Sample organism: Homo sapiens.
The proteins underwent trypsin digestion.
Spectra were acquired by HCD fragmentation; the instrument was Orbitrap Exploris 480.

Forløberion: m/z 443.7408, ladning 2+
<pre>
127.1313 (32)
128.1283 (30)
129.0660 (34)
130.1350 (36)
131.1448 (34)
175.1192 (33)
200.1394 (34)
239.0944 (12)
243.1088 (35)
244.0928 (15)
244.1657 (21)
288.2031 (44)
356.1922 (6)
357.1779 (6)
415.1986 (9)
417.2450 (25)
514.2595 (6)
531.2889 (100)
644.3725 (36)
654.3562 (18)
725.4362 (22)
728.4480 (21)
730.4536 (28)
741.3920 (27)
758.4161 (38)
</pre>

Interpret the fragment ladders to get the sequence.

The precursor ion at m/z 443.7408 carries charge 2+, so its neutral mass is 885.467 Da.

Stepping through the y ions from the C-terminus, beginning from water plus a proton (19.018):
y1 175.1192: +156.1014 = R
y2 288.2031: +113.0839 = L/I
y3 417.2450: +129.0419 = E
y4 531.2889: +114.0439 = N
y5 644.3725: +113.0836 = L/I
y6 758.4161: +114.0436 = N
Step from the final y ion to the whole peptide (MH+): 128.06 = a gap that may be Q, or A + G (this step gives no order)

b series | from N-terminus | start H+ (1.007):
b? 129.0660: +128.0587 = a gap that may be Q, or A + G (this step gives no order)
b? 243.1088: +114.0428 = N
b? 356.1922: +113.0834 = L/I

So far the sequence reads [128.0587 Da]NLNELR, with masses in place of the unread parts. Each L may be isoleucine.

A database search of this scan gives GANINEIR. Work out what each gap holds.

128.0587 = GA (calculated 128.059)
Whole peptide: calculated 885.467 Da, measured 885.467.

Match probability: 99%
Peak annotations:
175.12 y1+
288.20 y2+
417.25 y3+
531.29 y4+
644.37 y5+
758.42 y6+
129.07 b2+
243.11 b3+
356.19 b4+
514.26 y4-NH3+
741.39 y6-NH3+
244.09 internal NE
357.18 internal INE